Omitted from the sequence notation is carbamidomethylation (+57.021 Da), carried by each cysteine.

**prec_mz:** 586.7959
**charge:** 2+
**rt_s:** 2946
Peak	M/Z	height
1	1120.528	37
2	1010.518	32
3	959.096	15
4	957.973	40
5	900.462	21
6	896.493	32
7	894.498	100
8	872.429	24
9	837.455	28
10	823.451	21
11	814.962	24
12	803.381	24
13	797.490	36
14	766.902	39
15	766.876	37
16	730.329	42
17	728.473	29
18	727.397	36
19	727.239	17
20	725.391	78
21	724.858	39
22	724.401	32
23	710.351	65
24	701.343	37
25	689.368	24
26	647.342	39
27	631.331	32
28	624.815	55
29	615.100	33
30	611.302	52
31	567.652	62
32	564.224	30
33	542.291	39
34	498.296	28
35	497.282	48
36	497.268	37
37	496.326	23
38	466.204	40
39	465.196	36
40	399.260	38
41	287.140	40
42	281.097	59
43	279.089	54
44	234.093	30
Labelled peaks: 611.302 y5, 724.401 y6, 823.451 y7, 894.498 y8
Proposed peptides:
  YDAVIDVYSK	0.90
PTMs: none; Calculated monoisotopic mass: 1171.5761 Da; Precursor error: +1.0 ppm; Bond coverage: 4 of 9; Source protein: Heptosyltransferase-2 (SAMN05444388_105265, A0A1M5P7M6); Organism: Flavobacterium johnsoniae; Neutral mass: 1171.577 Da; Residues the ladder does not order: Y1-D2, D6-K10

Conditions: The material is from Flavobacterium johnsoniae. Recorded for this sample: medium: CYE medium. Proteolysis: trypsin. The measurements were made on timsTOF Pro.